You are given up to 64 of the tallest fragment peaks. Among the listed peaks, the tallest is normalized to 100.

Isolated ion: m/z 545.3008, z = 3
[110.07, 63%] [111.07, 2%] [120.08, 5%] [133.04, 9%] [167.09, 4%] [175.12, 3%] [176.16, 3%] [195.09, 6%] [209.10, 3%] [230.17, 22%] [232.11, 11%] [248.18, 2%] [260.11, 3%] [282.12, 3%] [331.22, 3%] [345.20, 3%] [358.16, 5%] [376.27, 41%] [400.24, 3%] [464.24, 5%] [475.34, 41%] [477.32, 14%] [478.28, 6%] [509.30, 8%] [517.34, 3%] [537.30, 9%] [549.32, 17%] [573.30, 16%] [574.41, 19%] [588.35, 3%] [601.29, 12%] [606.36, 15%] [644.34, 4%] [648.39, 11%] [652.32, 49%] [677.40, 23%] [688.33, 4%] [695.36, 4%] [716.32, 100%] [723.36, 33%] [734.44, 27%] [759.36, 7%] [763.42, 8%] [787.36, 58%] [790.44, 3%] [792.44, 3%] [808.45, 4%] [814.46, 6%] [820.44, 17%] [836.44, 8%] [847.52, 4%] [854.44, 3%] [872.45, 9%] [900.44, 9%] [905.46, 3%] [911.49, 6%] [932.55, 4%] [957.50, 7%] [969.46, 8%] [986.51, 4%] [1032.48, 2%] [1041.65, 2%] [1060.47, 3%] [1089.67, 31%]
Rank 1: [TMT6plex]-SM[Oxidation]HDAIC[Carbamidomethyl]VVK[TMT6plex] [99%]
Modified residues: a TMT 6/10/11-plex tag on the N-terminus, oxidation on M2, carbamidomethylation on C7 and a TMT 6/10/11-plex tag on K10
Theoretical neutral mass: 1632.8733 Da
Explained intensity: 69%
Bonds covered: 8 of 9
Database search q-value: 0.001
Species: Nematostella vectensis
Precursor neutral mass: 1632.881 Da
Fragment assignments: 376.27 [y1]; 475.34 [y2]; 574.41 [y3]; 734.44 [y4]; 847.52 [y5]; 464.24 [b2]; 601.29 [b3]; 716.32 [b4]; 787.36 [b5]; 900.44 [b6]; 1060.47 [b7]; 400.24 [b2-64]; 537.30 [b3-64]; 652.32 [b4-64]; 723.36 [b5-64]; 836.44 [b6-64]; 573.30 [a3]; 688.33 [a4]; 759.36 [a5]; 872.45 [a6]; 1032.48 [a7]; 232.11 [C[Carbamidomethyl]V-28 internal]; 260.11 [C[Carbamidomethyl]V internal]; 110.07 [immonium H]; 133.04 [immonium C(cam)]; 230.17 [tag ion]; 111.07 [immonium H isotope]

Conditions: organism=Nematostella vectensis. The protease here was trypsin. The mass spectrometer was Q Exactive.